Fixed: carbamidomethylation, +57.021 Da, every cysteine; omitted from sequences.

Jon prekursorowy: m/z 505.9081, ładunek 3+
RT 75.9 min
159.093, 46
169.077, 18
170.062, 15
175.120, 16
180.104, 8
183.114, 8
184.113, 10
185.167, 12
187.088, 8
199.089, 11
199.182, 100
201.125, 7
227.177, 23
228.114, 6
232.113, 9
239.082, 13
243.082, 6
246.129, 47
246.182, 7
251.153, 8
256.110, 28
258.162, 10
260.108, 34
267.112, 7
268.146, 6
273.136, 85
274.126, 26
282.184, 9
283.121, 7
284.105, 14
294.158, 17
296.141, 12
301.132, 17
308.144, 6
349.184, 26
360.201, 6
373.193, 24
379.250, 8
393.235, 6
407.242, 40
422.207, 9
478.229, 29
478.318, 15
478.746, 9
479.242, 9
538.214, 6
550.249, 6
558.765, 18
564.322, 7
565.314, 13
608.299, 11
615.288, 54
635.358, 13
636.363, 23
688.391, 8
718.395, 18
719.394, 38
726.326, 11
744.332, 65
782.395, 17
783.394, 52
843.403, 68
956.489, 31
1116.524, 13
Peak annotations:
159.093 → immonium W
175.120 → y1
232.113 → int(VC-CO)
246.129 → int(CL-CO)
260.108 → int(VC)
267.112 → int(EH)
273.136 → a2
274.126 → int(CL)
283.121 → b2-H2O
284.105 → b2-NH3
301.132 → b2
308.144 → y5++
349.184 → y3
373.193 → int(VCL)
422.207 → y7++
478.229 → y4
478.746 → y8++
550.249 → y9-NH3++
558.765 → y9++
608.299 → y10++
615.288 → y5
726.326 → y6-H2O
744.332 → y6
843.403 → y7
956.489 → y8
1116.524 → y9
Proposed peptide: NWVCLVEHESSR
Certainty: near certain
Competing matches: none found
Formula: C64H98N20O21S | Mass error: +5.8 ppm | Matched intensity: 52% | From protein: Lysozyme (P48816) | Location: 42-53 | Protein's organism: Bombyx mori | Precursor neutral mass: 1514.702 Da

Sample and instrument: Sample origin: Bombyx mori. The sample: material: whole animal; time: egg, freshly laid (white); stage: egg. Protease: trypsin. Which instrument and fragmentation? Orbitrap Exploris 480 and HCD.